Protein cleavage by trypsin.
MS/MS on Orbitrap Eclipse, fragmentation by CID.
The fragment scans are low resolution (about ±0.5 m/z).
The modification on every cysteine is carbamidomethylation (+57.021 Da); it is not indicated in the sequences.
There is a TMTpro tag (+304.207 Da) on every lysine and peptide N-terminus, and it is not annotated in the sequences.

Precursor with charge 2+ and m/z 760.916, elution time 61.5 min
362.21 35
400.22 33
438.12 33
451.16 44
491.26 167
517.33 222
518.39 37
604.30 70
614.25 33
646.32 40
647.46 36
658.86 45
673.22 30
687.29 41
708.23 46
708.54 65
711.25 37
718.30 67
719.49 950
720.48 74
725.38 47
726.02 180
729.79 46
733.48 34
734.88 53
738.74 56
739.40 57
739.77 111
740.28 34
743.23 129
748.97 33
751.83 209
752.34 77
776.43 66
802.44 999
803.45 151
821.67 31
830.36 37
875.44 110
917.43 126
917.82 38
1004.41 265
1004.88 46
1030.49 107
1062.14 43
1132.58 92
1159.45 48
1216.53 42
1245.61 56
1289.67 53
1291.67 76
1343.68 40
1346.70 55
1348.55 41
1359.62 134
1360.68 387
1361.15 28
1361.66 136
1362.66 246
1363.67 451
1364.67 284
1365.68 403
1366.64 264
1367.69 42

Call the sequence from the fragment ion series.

The precursor's neutral mass is 1519.817 Da, given m/z 760.916 and charge 2+.

Reading the y ions from the C-terminus, with water plus a proton (19.018) as the start:
y? 517.33: +498.31 = an open gap
y? 646.32: +128.99 = E
y? 802.44: +156.12 = a mass that would fit R, or G + V
y? 917.43: +114.99 = D
y? 1030.49: +113.06 = L/I
Whole peptide (MH+) minus the last y ion: 490.33 = a mass that would fit W, or A + D, or E + G, or S + V, after taking off the terminal +304.21

We read the b series from the N-terminus, starting from a proton (1.007):
b1 362.21: +361.20 = G with the terminal +304.21
b2 491.26: +129.05 = E
b3 604.30: +113.04 = L/I
b4 719.49: +115.19 = D
b5 776.43: +56.94 = G
b6 875.44: +99.01 = V
b7 1004.41: +128.97 = E
b8 1132.58: +128.17 = Q
b9 1245.61: +113.03 = L/I
b10 1346.70: +101.09 = T
The whole peptide (MH+ - H2O) lies 156.11 above the last b ion, matching R

The sequence assigned to this spectrum is GEIDGVEQLTR, and its computed mass is 1519.817 Da. These steps cannot tell L from I.

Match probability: 99%
Fragment annotation: 362.21 -> b1, 491.26 -> b2, 517.33 -> y4, 518.39 -> y4 M+1, 604.30 -> b3, 646.32 -> y5, 719.49 -> b4, 720.48 -> b4 M+1, 751.83 -> precursor-H2O++, 776.43 -> b5, 802.44 -> y7, 803.45 -> y7 M+1, 875.44 -> b6, 917.43 -> y8, 1004.41 -> b7, 1030.49 -> y9, 1132.58 -> b8, 1245.61 -> b9, 1346.70 -> b10